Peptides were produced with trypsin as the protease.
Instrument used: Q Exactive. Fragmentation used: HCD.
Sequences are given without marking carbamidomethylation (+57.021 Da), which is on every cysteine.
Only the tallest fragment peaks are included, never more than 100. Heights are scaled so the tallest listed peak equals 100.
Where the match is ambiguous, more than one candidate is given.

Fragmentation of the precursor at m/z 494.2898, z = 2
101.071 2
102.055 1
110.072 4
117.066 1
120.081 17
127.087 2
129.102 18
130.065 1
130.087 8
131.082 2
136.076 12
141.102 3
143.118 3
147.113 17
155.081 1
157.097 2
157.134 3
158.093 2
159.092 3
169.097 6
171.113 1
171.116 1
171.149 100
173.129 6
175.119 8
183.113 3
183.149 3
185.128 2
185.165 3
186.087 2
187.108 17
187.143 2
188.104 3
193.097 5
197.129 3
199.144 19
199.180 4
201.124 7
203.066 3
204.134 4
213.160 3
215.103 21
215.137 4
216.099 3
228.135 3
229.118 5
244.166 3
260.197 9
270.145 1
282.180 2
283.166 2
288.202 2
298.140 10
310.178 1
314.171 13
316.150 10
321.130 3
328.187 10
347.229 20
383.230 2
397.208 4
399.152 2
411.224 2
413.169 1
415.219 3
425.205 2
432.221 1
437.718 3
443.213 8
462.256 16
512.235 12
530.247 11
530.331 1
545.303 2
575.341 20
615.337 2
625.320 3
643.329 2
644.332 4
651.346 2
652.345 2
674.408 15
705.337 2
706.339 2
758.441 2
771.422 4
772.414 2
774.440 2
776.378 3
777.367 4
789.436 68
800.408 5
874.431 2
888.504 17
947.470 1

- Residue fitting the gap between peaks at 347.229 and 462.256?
  The residue mass of aspartate (D) is 115.027, which matches the gap of 115.027.

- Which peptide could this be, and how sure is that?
  VVDVLDSIK
Assignment confidence: 0.99
Alternatives: none

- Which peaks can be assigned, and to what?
  171.149 a2, 789.436 y7, 215.103 int VD, 575.341 y5, 347.229 y3, 199.144 b2, 129.102 y1-H2O, 888.504 y8, 187.108 int VD-CO, 147.113 y1, 462.256 y4, 674.408 y6, 314.171 b3, 298.140 int LDS-H2O, 328.187 int DVL, 316.150 int LDS, 260.197 y2, 443.213 int DVLD, 130.087 y1-NH3, 201.124 int SI, 173.129 int SI-CO, 229.118 int LD, 771.422 y7-H2O, 185.165 int VL-CO, 213.160 int VL, 203.066 int DS, 415.219 int VLDS, 183.113 int SI-H2O, 772.414 y7-NH3

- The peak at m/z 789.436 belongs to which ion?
  At m/z 789.436: y7, corresponding to the last 7 residues (DVLDSIK), charge 1+.

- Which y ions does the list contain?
  y1, y2, y3, y4, y5, y6, y7 and y8.